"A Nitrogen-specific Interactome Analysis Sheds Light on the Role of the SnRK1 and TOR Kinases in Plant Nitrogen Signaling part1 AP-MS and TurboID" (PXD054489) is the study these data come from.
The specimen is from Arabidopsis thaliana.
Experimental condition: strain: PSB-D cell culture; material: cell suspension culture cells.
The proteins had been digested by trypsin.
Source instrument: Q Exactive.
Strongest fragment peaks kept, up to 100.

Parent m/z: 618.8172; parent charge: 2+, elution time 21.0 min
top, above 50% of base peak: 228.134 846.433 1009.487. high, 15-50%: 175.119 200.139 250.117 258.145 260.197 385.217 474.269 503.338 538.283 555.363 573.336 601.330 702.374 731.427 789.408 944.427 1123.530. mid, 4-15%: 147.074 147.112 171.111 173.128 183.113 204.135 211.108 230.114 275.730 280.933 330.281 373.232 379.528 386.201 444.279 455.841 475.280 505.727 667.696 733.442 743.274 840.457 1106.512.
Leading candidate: INYGSEVAQQK
Estimated probability: 0.99
Not ruled out: nothing close
Elemental formula: C53H85N15O19
Error: +4.2 ppm
Share of listed intensity explained: 58%
Cleavages seen: 8 of 10
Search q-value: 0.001
Measured neutral mass: 1235.620 Da
Stretches of unproven order: A8-Q10
Peak identities: y9 at 1009.487, y8 at 846.433, b2 at 228.134, y7 at 789.408, y4 at 474.269, y10 at 1123.530, y5 at 573.336, y3-H2O at 385.217, a2 at 200.139, y6 at 702.374, y2-NH3 at 258.145, y1 at 147.112, b2-NH3 at 211.108, y10-NH3 at 1106.512, y3-NH3 at 386.201, internal VA at 171.111